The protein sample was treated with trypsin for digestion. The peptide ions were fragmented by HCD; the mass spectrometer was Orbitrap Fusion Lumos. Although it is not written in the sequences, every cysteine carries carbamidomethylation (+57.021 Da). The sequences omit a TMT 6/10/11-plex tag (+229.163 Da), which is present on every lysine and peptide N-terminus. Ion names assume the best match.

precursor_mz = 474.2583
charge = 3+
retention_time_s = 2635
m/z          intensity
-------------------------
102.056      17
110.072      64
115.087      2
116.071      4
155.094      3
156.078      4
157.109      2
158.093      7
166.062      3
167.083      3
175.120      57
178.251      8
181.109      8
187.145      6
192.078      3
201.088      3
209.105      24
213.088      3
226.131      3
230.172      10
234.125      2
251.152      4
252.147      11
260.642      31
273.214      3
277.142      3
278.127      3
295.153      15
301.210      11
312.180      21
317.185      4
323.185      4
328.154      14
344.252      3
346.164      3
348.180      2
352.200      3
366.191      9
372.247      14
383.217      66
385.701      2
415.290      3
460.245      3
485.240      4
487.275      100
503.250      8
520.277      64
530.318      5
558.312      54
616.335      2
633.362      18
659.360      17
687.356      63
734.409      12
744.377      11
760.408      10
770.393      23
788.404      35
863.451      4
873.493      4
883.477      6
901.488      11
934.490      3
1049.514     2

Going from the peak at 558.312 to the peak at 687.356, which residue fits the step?
The separation is 129.044, consistent with glutamate (E) at residue mass 129.043.

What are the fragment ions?
b3 = 487.28; y3 = 383.22; y4 = 520.28; imm. H = 110.07; b5 = 687.36; y1 = 175.12; b4 = 558.31; b6 = 788.40; y4 2+ = 260.64; internal HA = 209.11; b6-H2O = 770.39; y2 = 312.18; y5 = 633.36; imm. E = 102.06; a5 = 659.36; y2-NH3 = 295.15; b2 = 372.25; y6 = 734.41; b7 = 901.49; b1 = 301.21; intact tag = 230.17; a6 = 760.41; y3-NH3 = 366.19; y4-NH3 = 503.25; internal HA-CO = 181.11; y1-NH3 = 158.09; b7-H2O = 883.48; a4 = 530.32; internal LH = 251.15; y7 = 863.45; a7 = 873.49; y5 2+ = 317.19; a1 = 273.21; y8 = 934.49; internal HAH = 346.16; a2 = 344.25; internal TLH = 352.20; internal AE = 201.09; y1-H2O = 157.11; y5-NH3 = 616.34; y9 = 1049.51

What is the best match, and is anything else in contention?
1. AADAETLHAHR: almost certain